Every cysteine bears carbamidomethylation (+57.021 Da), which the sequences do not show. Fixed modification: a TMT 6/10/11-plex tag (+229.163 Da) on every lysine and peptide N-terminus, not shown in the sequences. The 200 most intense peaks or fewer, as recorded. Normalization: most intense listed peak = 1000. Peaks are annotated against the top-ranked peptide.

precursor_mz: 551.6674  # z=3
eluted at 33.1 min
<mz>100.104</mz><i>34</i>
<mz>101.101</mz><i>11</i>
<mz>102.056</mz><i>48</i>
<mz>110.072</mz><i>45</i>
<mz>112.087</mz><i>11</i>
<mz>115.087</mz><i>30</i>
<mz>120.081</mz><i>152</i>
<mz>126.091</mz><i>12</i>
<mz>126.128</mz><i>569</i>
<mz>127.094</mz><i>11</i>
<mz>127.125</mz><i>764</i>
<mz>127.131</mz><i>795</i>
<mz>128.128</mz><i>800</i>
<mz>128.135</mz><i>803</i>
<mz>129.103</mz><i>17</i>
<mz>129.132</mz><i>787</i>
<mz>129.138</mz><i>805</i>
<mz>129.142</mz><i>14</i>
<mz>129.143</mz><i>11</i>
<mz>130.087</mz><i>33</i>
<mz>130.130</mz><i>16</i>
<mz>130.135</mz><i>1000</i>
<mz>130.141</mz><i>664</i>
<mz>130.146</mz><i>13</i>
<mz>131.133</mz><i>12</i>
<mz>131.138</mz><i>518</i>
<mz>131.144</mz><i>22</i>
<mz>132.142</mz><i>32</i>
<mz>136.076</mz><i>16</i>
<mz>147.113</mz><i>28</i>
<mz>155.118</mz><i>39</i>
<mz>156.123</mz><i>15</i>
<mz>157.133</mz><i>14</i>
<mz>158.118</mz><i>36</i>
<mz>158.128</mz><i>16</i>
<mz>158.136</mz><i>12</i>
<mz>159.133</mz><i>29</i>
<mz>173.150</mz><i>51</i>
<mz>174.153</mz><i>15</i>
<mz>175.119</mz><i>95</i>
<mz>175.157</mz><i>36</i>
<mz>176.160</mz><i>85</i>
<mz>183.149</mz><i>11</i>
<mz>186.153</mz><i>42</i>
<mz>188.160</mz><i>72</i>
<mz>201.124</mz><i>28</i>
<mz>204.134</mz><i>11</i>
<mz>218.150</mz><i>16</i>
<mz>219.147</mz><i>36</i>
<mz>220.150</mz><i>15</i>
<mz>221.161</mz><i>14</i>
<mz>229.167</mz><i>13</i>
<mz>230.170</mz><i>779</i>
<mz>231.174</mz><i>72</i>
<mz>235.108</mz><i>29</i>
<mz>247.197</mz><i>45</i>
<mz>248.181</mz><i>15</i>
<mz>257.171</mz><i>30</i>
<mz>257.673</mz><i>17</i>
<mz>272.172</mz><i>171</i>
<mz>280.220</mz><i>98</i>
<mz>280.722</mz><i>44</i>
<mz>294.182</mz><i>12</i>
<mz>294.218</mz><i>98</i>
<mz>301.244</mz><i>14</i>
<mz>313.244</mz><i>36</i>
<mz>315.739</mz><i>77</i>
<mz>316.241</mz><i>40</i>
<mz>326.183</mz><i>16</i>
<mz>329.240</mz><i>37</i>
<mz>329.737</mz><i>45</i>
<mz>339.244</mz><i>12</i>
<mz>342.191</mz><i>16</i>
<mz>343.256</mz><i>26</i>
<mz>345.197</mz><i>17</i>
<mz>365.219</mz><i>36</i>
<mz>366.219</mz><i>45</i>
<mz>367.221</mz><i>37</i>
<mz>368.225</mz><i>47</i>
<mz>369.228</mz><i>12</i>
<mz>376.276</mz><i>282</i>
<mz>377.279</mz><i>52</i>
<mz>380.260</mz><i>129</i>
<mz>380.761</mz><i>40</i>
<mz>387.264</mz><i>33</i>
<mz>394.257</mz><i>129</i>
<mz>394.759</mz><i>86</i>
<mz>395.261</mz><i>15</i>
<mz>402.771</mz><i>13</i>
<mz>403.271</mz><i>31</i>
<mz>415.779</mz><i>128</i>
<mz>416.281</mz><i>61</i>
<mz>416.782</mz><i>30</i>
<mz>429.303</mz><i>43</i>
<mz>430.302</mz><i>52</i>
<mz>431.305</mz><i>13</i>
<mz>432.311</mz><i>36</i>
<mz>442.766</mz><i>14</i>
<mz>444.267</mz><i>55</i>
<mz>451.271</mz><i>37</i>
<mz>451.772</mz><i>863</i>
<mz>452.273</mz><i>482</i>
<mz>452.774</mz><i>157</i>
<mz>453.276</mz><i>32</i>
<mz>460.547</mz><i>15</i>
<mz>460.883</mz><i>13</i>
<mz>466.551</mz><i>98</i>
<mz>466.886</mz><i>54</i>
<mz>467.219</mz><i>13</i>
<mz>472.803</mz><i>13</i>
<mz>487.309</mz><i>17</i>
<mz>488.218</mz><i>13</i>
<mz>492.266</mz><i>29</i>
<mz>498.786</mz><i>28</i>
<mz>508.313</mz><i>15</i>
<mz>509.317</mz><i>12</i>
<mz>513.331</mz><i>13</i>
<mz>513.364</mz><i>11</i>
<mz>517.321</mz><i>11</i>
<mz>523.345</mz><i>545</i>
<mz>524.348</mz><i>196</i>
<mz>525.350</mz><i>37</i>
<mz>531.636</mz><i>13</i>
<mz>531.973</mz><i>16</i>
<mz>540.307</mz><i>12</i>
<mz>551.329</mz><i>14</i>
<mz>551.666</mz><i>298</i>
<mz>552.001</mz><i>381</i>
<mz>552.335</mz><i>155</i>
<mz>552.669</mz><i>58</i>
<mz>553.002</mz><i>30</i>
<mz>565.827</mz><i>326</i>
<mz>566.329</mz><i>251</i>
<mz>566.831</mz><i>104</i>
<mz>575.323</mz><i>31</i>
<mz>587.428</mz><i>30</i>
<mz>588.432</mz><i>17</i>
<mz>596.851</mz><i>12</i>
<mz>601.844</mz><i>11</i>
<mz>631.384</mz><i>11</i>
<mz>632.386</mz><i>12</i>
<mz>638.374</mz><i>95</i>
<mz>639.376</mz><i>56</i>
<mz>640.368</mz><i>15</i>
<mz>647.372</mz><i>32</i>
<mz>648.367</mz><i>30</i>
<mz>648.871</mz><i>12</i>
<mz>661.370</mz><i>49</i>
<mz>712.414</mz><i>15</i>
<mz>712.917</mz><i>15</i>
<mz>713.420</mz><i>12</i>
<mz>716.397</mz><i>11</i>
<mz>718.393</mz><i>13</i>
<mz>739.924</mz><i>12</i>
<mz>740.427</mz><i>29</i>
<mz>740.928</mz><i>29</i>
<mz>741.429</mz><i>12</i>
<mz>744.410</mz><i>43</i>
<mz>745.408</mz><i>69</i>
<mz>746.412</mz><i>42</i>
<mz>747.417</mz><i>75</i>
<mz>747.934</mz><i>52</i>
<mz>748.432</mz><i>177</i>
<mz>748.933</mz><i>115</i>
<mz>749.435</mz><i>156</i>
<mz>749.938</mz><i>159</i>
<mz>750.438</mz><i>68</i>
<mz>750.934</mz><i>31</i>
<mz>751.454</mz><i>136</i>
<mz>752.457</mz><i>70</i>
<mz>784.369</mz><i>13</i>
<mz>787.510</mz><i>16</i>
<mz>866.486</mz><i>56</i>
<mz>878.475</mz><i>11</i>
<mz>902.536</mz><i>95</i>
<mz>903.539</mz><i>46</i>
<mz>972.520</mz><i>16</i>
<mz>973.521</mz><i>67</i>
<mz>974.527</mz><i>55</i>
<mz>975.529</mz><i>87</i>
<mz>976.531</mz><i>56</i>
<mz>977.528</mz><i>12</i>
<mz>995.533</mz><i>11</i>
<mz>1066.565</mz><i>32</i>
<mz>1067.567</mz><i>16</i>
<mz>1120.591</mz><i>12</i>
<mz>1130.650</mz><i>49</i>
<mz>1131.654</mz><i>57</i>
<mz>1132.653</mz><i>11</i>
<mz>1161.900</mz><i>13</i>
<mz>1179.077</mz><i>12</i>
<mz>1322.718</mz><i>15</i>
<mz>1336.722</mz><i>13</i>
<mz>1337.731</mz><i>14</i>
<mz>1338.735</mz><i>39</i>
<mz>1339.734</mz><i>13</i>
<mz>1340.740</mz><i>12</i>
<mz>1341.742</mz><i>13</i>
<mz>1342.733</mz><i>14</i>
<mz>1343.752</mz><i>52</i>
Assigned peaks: 376.276 y1 +K, 523.345 y2 +F, 638.374 y3 +D, 751.454 y4 +I, 866.486 y5 +D, 995.533 y6 +E, 1066.565 y7 +A, 587.428 b1 +K, 294.218 b1++, 329.737 b2++ +A, 787.510 b3 +E, 394.257 b3++, 902.536 b4 +D, 451.772 b4++, 508.313 b5++ +I, 1130.650 b6 +D, 565.827 b6++, 442.766 b4-H2O++, 551.666 parent+++, 102.056 imm. E, 120.081 imm. F, 230.170 tag ion, 126.128 reporter, 127.125 reporter, 127.131 reporter, 128.128 reporter, 128.135 reporter, 129.132 reporter, 129.138 reporter, 129.142 reporter, 129.143 reporter, 130.130 reporter, 130.135 reporter, 130.141 reporter, 130.146 reporter, 131.133 reporter, 131.138 reporter, 131.144 reporter, 132.142 reporter isotope, 231.174 tag ion isotope, 377.279 y1 isotope, 394.759 b3++ isotope, 395.261 b3++ 2nd isotope, 452.273 b4++ isotope, 452.774 b4++ 2nd isotope, 453.276 b4++ 3rd isotope, 524.348 y2 isotope, 525.350 y2 2nd isotope, 552.001 parent+++ isotope, 552.335 parent+++ 2nd isotope, 552.669 parent+++ 3rd isotope, 566.329 b6++ isotope, 566.831 b6++ 2nd isotope, 588.432 b1 isotope, 639.376 y3 isotope, 752.457 y4 isotope, 903.539 b4 isotope, 1067.567 y7 isotope, 1131.654 b6 isotope, 1132.653 b6 2nd isotope
Top candidate: KAEDIDFK
Certainty: almost certain
PTMs: only the fixed ones; Precursor error: +3.0 ppm; Matched intensity: 74%; Bonds covered: 7 of 7; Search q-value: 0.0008; Protein match: GPI inositol-deacylase (Pgap1, Q3UUQ7); Organism: Mus musculus; Precursor neutral mass: 1651.980 Da; Order not shown by the fragments: none

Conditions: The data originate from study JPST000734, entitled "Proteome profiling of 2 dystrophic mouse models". Source species: Mus musculus. Conditions of this sample: strain: C57BL/6 background; material: tibialis anterior muscle; health: mixed: healthy and Duchenne muscular dystrophy models; time: 80 weeks of age; multiplexed genotypes: wild type, mdx, mdx52 (3 mice each); fraction: IEF fraction 59. Proteins were subjected to digestion with trypsin. The instrument in this experiment was Q Exactive; ions were fragmented by HCD.